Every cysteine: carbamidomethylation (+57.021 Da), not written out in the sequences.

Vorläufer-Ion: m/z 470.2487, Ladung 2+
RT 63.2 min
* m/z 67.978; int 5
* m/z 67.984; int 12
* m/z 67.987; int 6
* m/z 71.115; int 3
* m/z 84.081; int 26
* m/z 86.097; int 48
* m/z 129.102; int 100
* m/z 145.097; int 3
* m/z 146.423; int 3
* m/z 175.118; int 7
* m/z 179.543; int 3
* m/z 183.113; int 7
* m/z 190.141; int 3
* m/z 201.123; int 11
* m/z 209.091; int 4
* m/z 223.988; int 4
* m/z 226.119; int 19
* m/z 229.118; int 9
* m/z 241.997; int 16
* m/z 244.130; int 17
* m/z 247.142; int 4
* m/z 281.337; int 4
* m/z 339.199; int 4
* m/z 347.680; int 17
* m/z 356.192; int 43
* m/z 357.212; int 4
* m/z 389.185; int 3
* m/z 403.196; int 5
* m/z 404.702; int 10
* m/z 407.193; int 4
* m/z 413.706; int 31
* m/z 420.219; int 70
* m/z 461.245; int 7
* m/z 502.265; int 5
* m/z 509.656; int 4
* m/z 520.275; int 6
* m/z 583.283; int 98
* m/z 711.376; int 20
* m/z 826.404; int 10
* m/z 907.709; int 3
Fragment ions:
imm(K-NH3): 84.081
imm(L/I): 86.097
y1: 175.118
a2: 201.123
b2: 229.118
DK internal: 244.130
b3-H2O: 339.199
y6-NH3 2+: 347.680
y6 2+: 356.192
b3: 357.212
y4-NH3: 403.196
y7-H2O 2+: 404.702
DKY internal: 407.193
y7 2+: 413.706
y4: 420.219
prec-H2O 2+: 461.245
b4-H2O: 502.265
b4: 520.275
y5: 583.283
y6: 711.376
y7: 826.404
Peptide matches:
#1 LDKYGTSR | 0.99
Mods: none; Elemental formula: C40H66N12O14; Backbone bonds with an ion: 5 of 7; Precursor neutral mass: 938.483 Da; Stretches of unproven order: G5-S7

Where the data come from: Species listed for the study: Leishmania tarentolae and Trypanosoma cruzi cruzi. Proteins were proteolysed with trypsin. For these measurements the instrument was Q Exactive.